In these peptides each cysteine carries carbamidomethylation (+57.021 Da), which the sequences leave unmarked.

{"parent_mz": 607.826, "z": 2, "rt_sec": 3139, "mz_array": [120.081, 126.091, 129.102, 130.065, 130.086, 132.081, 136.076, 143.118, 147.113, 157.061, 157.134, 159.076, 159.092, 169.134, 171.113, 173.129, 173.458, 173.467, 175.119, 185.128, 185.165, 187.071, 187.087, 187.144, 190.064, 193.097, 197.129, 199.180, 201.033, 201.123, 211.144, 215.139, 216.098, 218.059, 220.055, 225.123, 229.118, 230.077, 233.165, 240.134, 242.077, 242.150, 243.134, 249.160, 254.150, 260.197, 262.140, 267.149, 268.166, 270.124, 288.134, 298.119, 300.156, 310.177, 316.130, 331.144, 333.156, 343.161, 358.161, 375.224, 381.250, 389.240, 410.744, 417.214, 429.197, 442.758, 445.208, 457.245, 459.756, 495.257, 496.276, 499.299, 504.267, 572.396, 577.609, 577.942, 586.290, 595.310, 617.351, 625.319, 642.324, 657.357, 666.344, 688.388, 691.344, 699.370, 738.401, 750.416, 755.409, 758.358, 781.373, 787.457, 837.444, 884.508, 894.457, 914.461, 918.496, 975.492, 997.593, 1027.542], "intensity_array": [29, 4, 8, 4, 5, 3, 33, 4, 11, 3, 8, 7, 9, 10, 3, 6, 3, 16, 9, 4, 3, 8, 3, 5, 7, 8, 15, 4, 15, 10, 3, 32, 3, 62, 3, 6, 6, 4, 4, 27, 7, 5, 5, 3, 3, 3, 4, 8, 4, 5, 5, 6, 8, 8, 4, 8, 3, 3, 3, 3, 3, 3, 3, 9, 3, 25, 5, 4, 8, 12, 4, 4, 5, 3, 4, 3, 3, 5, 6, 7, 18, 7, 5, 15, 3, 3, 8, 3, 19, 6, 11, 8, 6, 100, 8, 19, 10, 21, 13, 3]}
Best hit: GCLPVALEDLK
Confidence: 99%
Mods: only the fixed ones; Formula: C53H91N13O17S; Calculated mass: 1213.6377 Da; Bonds covered: 9 of 10; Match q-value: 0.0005; Measured neutral mass: 1213.637 Da; Order taken from the database: G1-C2
Peak identities: 147.113 is y1 +K, 260.197 is y2 +L, 375.224 is y3 +D, 504.267 is y4 +E, 617.351 is y5 +L, 688.388 is y6 +A, 787.457 is y7 +V, 884.508 is y8 +P, 442.758 is y8++, 997.593 is y9 +L, 499.299 is y9++, 218.059 is b2 +GC, 331.144 is b3 +L, 129.102 is y1-H2O, 130.086 is y1-NH3, 190.064 is a2, 268.166 is int. PVA, 358.161 is int. LED, 381.250 is int. LPVA, 429.197 is int. ALED, 625.319 is int. PVALED

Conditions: Experimental condition: organism: mouse gut microbiome with Escherichia coli spike-in; material: feces peptides spiked with E. coli peptides; treatment: 13C-labeled E. coli peptide spike-in; dose: 2 atom% 13C. The sample was digested using trypsin. Fragmentation: HCD; instrument: Orbitrap Fusion.